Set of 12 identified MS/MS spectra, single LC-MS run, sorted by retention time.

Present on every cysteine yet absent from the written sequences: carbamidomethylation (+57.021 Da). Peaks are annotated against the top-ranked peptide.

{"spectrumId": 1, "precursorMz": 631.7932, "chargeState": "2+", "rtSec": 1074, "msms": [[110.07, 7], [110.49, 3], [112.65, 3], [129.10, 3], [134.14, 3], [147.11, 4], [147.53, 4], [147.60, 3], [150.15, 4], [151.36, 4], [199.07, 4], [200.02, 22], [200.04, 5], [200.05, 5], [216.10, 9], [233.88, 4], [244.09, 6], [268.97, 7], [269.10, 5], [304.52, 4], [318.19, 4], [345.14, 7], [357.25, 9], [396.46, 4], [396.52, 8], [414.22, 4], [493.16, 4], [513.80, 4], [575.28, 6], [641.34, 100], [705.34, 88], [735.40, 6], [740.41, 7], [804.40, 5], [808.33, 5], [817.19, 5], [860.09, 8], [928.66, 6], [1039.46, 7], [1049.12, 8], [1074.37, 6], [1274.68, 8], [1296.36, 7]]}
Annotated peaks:
705.34  y(6)
804.40  y(7) +V
216.10  b(2) +TN
345.14  b(3) +E
641.34  y(6)-64
740.41  y(7)-64
199.07  b(2)-17
Rank 1: TNENVPAQM(+15.99)SR (prob. 90%)

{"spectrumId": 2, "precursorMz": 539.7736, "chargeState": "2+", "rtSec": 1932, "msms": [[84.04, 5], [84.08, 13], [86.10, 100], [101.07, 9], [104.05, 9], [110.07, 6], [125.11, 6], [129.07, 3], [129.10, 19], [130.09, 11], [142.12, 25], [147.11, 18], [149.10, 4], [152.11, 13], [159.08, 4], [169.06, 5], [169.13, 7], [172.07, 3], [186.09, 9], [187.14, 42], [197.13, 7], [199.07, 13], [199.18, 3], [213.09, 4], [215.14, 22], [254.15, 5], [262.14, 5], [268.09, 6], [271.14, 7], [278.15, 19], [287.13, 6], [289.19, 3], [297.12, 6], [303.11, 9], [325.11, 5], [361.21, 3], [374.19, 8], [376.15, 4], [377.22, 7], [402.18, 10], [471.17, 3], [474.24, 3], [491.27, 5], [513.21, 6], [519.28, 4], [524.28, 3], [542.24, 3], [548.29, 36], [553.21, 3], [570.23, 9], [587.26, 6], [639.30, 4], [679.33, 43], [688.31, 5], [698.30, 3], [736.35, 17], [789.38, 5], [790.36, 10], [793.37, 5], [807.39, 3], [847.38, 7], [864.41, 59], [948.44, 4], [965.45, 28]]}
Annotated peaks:
147.11  y(1) +K
278.15  y(2) +M
377.22  y(3) +V
491.27  y(4) +N
548.29  y(5) +G
679.33  y(6) +M
807.39  y(7) +Q
864.41  y(8) +G
965.45  y(9) +T
215.14  b(2) +LT
129.10  y(1)-18
130.09  y(1)-17
474.24  y(4)-17
790.36  y(7)-17
847.38  y(8)-17
197.13  b(2)-18
254.15  b(3)-18
187.14  a(2)
159.08  TG internal
172.07  GN internal
186.09  GQ internal
271.14  GNV internal
287.13  TGQ internal
303.11  MGN internal
402.18  MGNV internal
84.04  imm. Q-17
84.08  imm. K-17
86.10  imm. L/I
101.07  imm. Q
104.05  imm. M
Rank 1: LTGQMGNVMK (prob. 99%)

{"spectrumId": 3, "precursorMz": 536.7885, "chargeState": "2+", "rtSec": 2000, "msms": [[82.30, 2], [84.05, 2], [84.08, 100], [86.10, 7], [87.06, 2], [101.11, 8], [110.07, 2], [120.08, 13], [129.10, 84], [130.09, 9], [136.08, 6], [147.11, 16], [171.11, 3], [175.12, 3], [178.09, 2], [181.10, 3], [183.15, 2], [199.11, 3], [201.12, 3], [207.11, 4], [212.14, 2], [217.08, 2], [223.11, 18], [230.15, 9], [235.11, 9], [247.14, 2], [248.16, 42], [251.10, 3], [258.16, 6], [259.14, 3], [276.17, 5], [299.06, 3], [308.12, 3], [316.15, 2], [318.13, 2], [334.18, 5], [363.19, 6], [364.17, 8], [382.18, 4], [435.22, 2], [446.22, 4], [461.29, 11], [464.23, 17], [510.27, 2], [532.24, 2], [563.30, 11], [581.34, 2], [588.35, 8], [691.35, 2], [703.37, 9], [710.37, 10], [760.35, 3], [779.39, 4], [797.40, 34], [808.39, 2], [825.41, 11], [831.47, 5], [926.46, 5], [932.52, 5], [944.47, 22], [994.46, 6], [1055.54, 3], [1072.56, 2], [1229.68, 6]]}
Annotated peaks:
147.11  y(1) +K
248.16  y(2) +T
363.19  y(3) +D
464.23  y(4) +T
563.30  y(5) +V
710.37  y(6) +F
797.40  y(7) +S
944.47  y(8) +F
276.17  b(2) +KF
510.27  b(4) +SF
825.41  b(7) +VTD
926.46  b(8) +T
129.10  y(1)-18
130.09  y(1)-17
230.15  y(2)-18
446.22  y(4)-18
779.39  y(7)-18
258.16  b(2)-18
259.14  b(2)-17
808.39  b(7)-17
101.11  a(1)
316.15  VTD internal
318.13  TDT internal
334.18  SFV internal
364.17  FSF-18 internal
382.18  FSF internal
435.22  SFVT internal
84.08  imm. K-17
120.08  imm. F
Rank 1: KFSFVTDTK (prob. 99%)

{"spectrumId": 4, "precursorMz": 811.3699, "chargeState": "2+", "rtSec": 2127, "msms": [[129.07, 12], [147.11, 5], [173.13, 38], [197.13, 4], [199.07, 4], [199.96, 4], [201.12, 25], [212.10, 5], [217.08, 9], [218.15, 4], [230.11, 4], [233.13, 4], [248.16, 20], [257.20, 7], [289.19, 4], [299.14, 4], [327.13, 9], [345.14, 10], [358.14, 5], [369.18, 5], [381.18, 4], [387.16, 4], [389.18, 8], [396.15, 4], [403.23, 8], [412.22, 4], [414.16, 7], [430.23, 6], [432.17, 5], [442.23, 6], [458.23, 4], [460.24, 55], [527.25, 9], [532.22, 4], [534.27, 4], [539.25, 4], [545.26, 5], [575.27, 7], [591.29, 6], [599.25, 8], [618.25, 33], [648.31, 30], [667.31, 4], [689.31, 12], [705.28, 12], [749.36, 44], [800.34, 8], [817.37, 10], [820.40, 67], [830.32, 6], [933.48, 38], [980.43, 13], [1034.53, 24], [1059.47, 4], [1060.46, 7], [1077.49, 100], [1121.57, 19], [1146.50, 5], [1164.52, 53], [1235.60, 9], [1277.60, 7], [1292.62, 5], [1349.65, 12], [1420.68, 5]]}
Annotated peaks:
147.11  y(1) +K
248.16  y(2) +T
460.24  y(4) +PD
575.27  y(5) +D
689.31  y(6) +N
817.37  y(7) +Q
980.43  y(8) +Y
1077.49  y(9) +P
539.25  y(9)^2
1164.52  y(10) +S
1277.60  y(11) +L
129.07  b(2) +GA
230.11  b(3) +T
345.14  b(4) +D
458.23  b(5) +L
545.26  b(6) +S
442.23  y(4)-18
800.34  y(7)-17
1059.47  y(9)-18
1060.46  y(9)-17
1146.50  y(10)-18
212.10  b(3)-18
327.13  b(4)-18
527.25  b(6)-18
430.23  a(5)
199.07  TD-18 internal
217.08  TD internal
358.14  QND internal
389.18  PYQ internal
618.25  PYQND internal
Rank 1: GATDLSPYQNDPDTK (prob. 99%)
Probably mixed in: SIAGGNSTLATGGMNAAK [z=2] - b(2) 201.12, y(2) 218.15, y(3) 289.19, y(4) 403.23, y(5) 534.27, y(6) 591.29, y(7) 648.31, y(8) 749.36, y(9) 820.40, y(10) 933.48, y(11) 1034.53, y(12) 1121.57, y(13) 1235.60, y(15) 1349.65, y(16) 1420.68

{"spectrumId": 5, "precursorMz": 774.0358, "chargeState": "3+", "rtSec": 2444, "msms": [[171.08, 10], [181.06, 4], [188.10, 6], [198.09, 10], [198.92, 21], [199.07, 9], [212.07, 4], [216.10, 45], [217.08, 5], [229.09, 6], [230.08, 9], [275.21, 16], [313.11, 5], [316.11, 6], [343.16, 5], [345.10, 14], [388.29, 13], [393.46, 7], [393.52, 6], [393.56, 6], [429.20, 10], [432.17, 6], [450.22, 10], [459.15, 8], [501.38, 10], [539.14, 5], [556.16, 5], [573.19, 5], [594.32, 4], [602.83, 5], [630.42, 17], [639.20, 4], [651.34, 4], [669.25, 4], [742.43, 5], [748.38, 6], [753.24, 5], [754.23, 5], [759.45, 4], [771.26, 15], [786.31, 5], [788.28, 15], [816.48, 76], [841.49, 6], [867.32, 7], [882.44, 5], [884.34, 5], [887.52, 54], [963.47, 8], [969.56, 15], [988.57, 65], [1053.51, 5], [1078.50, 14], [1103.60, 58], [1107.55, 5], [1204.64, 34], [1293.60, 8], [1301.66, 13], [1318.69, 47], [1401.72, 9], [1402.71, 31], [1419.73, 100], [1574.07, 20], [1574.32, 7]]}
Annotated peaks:
275.21  y(2) +KK
388.29  y(3) +L
501.38  y(4) +L
630.42  y(5) +E
759.45  y(6) +E
816.48  y(7) +G
887.52  y(8) +A
988.57  y(9) +T
1103.60  y(10) +D
1204.64  y(11) +T
602.83  y(11)^2
1318.69  y(12) +N
1419.73  y(13) +T
216.10  b(2) +TN
788.28  b(7)
742.43  y(6)-17
1301.66  y(12)-17
651.34  y(12)-17^2
1401.72  y(13)-18
1402.71  y(13)-17
198.09  b(2)-18
199.07  b(2)-17
313.11  b(3)-17
771.26  b(7)-17
884.34  b(8)-17
1078.50  b(20)-18^2
188.10  a(2)
217.08  TD internal
229.09  NN internal
230.08  ND internal
316.11  GEE internal
343.16  NDI internal
345.10  DND internal
429.20  GEEL internal
432.17  TNTD internal
459.15  NDND internal
Rank 1: TNNNDNDITNTDTAGEELLKK (prob. 99%)

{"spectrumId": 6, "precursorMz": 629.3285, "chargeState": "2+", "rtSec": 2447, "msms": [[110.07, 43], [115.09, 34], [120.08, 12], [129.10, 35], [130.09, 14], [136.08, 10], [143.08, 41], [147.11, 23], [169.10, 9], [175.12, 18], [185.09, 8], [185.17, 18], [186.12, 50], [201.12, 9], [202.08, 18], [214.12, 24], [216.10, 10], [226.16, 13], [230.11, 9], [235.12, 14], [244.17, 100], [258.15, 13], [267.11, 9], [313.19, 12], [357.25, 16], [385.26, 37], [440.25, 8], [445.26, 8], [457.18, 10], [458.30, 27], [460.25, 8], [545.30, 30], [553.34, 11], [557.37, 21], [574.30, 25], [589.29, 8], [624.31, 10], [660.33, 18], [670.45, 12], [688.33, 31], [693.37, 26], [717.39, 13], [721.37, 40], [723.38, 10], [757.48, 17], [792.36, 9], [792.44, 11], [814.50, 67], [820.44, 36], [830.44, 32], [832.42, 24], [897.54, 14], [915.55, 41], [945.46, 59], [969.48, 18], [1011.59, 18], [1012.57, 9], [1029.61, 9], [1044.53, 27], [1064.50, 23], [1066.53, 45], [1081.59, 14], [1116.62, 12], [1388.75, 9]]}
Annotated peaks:
175.12  y(1) +R
545.30  y(5)
660.33  y(6) +D
830.44  y(8) +GI
945.46  y(9) +D
1044.53  y(10) +V
214.12  b(2) +NV
313.19  b(3) +V
186.12  a(2)
Rank 1: NVVDGIDGEAIR (prob. 99%)
Probably mixed in: AASNTGSLVTLPK [z=2] - b(2) 143.08, y(1) 147.11, b(3) 230.11, y(2) 244.17, y(3) 357.25, y(4) 458.30, y(5) 557.37, y(6) 670.45, y(7) 757.48, y(8) 814.50, y(9) 915.55, y(11) 1116.62

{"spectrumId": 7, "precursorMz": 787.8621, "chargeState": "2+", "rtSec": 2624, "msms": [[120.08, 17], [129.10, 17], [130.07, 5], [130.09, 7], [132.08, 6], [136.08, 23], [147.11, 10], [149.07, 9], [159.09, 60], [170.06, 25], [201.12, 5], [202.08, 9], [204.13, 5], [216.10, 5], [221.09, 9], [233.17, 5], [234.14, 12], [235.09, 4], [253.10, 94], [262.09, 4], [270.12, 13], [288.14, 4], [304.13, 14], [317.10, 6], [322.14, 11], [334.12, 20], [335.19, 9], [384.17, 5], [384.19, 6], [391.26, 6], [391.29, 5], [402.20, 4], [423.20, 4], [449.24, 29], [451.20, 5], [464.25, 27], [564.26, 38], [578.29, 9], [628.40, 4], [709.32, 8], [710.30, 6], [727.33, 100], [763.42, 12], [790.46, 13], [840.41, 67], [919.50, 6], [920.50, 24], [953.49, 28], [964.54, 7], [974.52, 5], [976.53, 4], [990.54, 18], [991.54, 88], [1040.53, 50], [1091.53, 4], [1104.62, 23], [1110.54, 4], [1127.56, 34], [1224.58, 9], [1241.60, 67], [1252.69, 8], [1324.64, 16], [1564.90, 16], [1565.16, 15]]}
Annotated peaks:
147.11  y(1) +K
234.14  y(2) +S
335.19  y(3) +T
449.24  y(4) +N
564.26  y(5) +D
727.33  y(6) +Y
840.41  y(7) +I
953.49  y(8) +L
1040.53  y(9) +S
1127.56  y(10) +S
1241.60  y(11) +N
334.12  b(2) +WM(+15.99)
129.10  y(1)-18
130.09  y(1)-17
709.32  y(6)-18
710.30  y(6)-17
1110.54  y(10)-17
1224.58  y(11)-17
1324.64  y(12)-64
270.12  b(2)-64
384.17  b(3)-64
201.12  SL internal
202.08  NS internal
216.10  NT internal
262.09  M(+15.99)N internal
402.20  NSSL internal
136.08  imm. Y
159.09  imm. W
Rank 1: WM(+15.99)NSSLIYDNTSK (prob. 99%)
Probably mixed in: YGTFIAEYNRPLK [z=2] - b(2) 221.09, b(3) 322.14, y(6) 790.46, y(7) 919.50, y(8) 990.54

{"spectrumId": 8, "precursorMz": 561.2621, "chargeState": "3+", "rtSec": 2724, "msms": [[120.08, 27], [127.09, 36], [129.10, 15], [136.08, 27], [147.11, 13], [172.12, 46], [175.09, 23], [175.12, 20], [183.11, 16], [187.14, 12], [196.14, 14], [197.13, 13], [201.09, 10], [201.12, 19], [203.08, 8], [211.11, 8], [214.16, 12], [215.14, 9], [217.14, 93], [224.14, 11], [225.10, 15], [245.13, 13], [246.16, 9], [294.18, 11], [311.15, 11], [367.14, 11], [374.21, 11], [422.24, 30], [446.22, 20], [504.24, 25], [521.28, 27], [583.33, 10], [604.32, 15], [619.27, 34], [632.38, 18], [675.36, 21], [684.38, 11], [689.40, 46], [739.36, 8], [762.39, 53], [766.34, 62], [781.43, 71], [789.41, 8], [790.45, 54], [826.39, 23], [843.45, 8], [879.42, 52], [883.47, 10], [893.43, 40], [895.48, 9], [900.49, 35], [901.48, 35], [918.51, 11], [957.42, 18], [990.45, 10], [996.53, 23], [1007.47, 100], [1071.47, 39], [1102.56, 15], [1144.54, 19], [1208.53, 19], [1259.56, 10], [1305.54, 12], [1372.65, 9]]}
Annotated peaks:
175.12  y(1) +R
374.21  y(3) +AQ
521.28  y(4) +F
739.36  y(6) +AM(+15.99)
826.39  y(7) +S
957.42  y(8) +M
1071.47  y(9) +N
1208.53  y(10) +H
604.32  y(5)-64
675.36  y(6)-64
762.39  y(7)-64
893.43  y(8)-64
1007.47  y(9)-64
1144.54  y(10)-64
1305.54  y(11)-17
183.11  b(2)-64
879.42  b(8)-64
120.08  imm. F
Rank 1: M(+15.99)VINHNMSAM(+15.99)FAQR (prob. 90%)
Probably mixed in: AMQTGPLGAFK [z=2] - y(1) 147.11, b(2) 203.08, y(2) 294.18, y(4) 422.24, y(6) 632.38, y(7) 689.40, y(8) 790.45, y(9) 918.51

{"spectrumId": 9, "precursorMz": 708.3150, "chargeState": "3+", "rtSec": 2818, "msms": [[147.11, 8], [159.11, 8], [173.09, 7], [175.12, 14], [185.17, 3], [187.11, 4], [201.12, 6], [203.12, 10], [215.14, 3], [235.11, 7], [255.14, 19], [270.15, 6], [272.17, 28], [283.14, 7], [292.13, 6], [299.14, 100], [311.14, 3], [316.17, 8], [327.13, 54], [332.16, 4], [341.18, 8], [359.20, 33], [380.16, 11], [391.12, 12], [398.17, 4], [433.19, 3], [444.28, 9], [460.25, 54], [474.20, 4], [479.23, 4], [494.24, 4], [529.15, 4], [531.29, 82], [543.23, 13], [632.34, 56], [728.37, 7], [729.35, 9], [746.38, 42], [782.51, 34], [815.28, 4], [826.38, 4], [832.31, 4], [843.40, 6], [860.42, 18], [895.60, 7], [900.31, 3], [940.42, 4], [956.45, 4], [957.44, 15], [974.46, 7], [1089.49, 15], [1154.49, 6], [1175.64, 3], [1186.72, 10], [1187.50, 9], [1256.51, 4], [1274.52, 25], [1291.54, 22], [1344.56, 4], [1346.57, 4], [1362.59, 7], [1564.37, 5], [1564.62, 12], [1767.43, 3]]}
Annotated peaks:
175.12  y(1) +R
272.17  y(2) +P
359.20  y(3) +S
460.25  y(4) +T
531.29  y(5) +A
632.34  y(6) +T
746.38  y(7) +N
860.42  y(8) +N
974.46  y(9) +N
1089.49  y(10) +D
1291.54  y(12) +SD
1362.59  y(13) +A
327.13  b(2) +YY
474.20  b(3) +F
255.14  y(2)-17
728.37  y(7)-18
729.35  y(7)-17
843.40  y(8)-17
956.45  y(9)-18
957.44  y(9)-17
1187.50  y(11)-17
1274.52  y(12)-17
543.23  b(4)-18
299.14  a(2)
159.11  SV-28 internal
173.09  TA internal
187.11  SV internal
201.12  VT internal
235.11  FS internal
283.14  YF-28 internal
311.14  YF internal
380.16  YFS-18 internal
398.17  YFS internal
Rank 1: YYFSVTASDDNNNTATSPR (prob. 99%)

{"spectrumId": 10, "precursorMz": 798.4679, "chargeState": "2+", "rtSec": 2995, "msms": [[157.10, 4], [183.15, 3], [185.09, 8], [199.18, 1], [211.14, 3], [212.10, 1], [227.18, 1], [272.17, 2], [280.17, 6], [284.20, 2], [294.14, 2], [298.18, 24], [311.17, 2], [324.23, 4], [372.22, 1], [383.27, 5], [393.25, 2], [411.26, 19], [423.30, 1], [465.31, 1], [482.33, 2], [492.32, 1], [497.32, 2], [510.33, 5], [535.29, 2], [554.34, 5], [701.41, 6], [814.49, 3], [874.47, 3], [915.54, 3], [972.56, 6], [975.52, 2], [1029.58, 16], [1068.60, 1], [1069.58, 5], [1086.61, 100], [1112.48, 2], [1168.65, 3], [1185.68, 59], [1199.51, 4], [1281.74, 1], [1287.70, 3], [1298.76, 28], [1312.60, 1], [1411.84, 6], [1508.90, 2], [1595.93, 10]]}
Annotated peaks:
272.17  y(2) +PR
497.32  y(4) +PK
554.34  y(5) +G
701.41  y(6) +F
814.49  y(7) +I
915.54  y(8) +T
972.56  y(9) +G
1029.58  y(10) +G
1086.61  y(11) +G
1185.68  y(12) +V
1298.76  y(13) +L
1411.84  y(14) +I
1508.90  y(15) +P
185.09  b(2) +SP
298.18  b(3) +I
411.26  b(4) +L
510.33  b(5) +V
1068.60  y(11)-18
1069.58  y(11)-17
535.29  y(11)-17^2
1168.65  y(12)-17
1281.74  y(13)-17
280.17  b(3)-18
393.25  b(4)-18
492.32  b(5)-18
157.10  a(2)
383.27  a(4)
482.33  a(5)
1595.93  precursor
183.15  PI-28 internal
199.18  IL-28 internal
211.14  PI internal
227.18  IL internal
324.23  PIL internal
423.30  PILV internal
Rank 1: SPILVGGGTIFGPKPR (prob. 99%)

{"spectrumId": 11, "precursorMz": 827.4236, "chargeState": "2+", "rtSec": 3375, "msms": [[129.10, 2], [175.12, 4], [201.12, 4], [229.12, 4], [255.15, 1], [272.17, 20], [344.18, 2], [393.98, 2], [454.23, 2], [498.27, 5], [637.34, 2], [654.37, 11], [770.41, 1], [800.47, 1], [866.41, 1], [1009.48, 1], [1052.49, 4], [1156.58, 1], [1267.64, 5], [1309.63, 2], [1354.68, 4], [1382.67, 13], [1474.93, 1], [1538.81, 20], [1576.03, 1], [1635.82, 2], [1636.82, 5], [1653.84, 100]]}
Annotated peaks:
175.12  y(1) +R
272.17  y(2) +P
498.27  y(4) +PE
654.37  y(5) +R
1538.81  y(13)
229.12  b(2) +DL
1156.58  b(10)
1382.67  b(12) +PE
255.15  y(2)-17
637.34  y(5)-17
866.41  y(7)-17
1052.49  y(8)-17
1309.63  y(11)-17
454.23  b(5)-18
201.12  a(2)
1354.68  a(12)
1653.84  precursor
Rank 1: DLVGSIWNDRPEPR (prob. 90%)

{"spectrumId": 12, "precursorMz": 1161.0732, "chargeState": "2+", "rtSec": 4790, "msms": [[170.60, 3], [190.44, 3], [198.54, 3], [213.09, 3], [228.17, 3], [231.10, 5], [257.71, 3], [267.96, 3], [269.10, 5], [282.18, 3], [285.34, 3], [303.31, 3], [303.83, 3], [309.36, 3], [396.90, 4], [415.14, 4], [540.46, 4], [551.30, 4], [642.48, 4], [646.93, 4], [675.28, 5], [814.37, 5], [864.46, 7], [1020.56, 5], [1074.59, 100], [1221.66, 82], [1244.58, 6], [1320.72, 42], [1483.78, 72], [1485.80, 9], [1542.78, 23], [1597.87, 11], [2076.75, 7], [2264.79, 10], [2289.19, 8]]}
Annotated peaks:
551.30  y(4)
864.46  y(7) +ALE
1074.59  y(9) +PI
1221.66  y(10) +F
1320.72  y(11) +V
1483.78  y(12) +Y
213.09  ET-18 internal
231.10  ET internal
282.18  PIA internal
Rank 1: YSDETEIYVFPIALEVNYR (prob. 90%)

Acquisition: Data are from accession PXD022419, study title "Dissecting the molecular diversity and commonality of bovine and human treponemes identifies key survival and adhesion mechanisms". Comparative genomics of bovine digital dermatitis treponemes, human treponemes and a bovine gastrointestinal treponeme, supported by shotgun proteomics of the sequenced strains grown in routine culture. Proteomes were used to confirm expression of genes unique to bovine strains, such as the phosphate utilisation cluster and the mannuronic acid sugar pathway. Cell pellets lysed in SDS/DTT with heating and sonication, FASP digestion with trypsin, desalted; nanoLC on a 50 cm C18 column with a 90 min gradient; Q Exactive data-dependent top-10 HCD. Sample conditions: organism: Treponema phagedenis; material: cell pellet. Enzyme: trypsin. The instrument in this experiment was Q Exactive.